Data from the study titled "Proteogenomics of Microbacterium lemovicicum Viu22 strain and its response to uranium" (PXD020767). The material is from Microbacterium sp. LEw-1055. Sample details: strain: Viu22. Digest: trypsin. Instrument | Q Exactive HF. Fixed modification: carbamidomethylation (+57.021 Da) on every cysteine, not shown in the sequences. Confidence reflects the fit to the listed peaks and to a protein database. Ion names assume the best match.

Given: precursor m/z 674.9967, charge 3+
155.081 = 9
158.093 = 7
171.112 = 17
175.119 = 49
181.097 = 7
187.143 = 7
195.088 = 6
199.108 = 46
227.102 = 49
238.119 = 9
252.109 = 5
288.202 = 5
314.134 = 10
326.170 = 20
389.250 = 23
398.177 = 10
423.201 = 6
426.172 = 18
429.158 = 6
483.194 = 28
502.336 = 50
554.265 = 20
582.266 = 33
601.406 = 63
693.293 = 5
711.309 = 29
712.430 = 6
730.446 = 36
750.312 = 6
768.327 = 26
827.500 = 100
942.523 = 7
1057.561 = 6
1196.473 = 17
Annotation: 175.119 y1, 288.202 y2, 389.250 y3, 502.336 y4, 601.406 y5, 730.446 y6, 827.500 y7, 942.523 y8, 1057.561 y9, 426.172 b4, 483.194 b5, 582.266 b6, 711.309 b7, 768.327 b8, 1196.473 b12, 158.093 y1-NH3, 712.430 y6-H2O, 693.293 b7-H2O, 750.312 b8-H2O, 398.177 a4, 554.265 a6, 155.081 int(GP), 171.112 int(PT-CO), 181.097 int(PT-H2O), 195.088 int(HG), 199.108 int(PT), 227.102 int(PE), 252.109 int(NH), 314.134 int(PTD), 326.170 int(PEV), 423.201 int(HGVE)
Best candidate: SSNHGVEGPTDDPEVLTLR, 99%
Elemental formula: C84H135N25O33
Calculated monoisotopic mass: 2021.9654 Da
Matched intensity: 97%
Backbone bonds with an ion: 14 of 18
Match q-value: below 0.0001
Measured neutral mass: 2021.968 Da
Stretches of unproven order: S1-H4, P9-T10